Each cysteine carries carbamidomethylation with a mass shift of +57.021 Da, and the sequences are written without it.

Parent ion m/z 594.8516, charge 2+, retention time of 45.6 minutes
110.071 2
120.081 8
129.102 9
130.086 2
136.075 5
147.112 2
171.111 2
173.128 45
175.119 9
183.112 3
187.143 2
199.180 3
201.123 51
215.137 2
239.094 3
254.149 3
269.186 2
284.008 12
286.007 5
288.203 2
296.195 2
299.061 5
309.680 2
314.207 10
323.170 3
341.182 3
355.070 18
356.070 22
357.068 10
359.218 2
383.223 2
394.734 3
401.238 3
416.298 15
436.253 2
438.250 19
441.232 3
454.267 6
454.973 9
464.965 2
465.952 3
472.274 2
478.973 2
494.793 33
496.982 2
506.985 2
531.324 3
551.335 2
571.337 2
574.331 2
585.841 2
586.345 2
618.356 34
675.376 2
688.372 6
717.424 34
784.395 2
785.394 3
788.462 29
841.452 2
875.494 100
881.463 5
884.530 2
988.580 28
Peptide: SLISAVSDKLR, 0.99
Precursor error: +1.1 ppm | Intensity explained: 72% | Source protein: Tumor susceptibility gene 101 protein (TSG101, Q99816) | Species: Homo sapiens
Ion assignments:
- 171.111: internal-AV
- 173.128: a2
- 175.119: y1
- 183.112: b2-H2O
- 201.123: b2
- 288.203: y2
- 296.195: b3-H2O
- 309.680: y5²⁺
- 314.207: b3
- 359.218: y6²⁺
- 394.734: y7²⁺
- 401.238: b4
- 416.298: y3
- 438.250: y8²⁺
- 454.267: b5-H2O
- 472.274: b5
- 494.793: y9²⁺
- 531.324: y4
- 551.335: y10²⁺
- 585.841: precursor-H2O²⁺
- 586.345: precursor-H2O²⁺ isotope
- 618.356: y5
- 717.424: y6
- 788.462: y7
- 875.494: y8
- 988.580: y9

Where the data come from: Origin (species): Homo sapiens. Note that fragmentation was by HCD.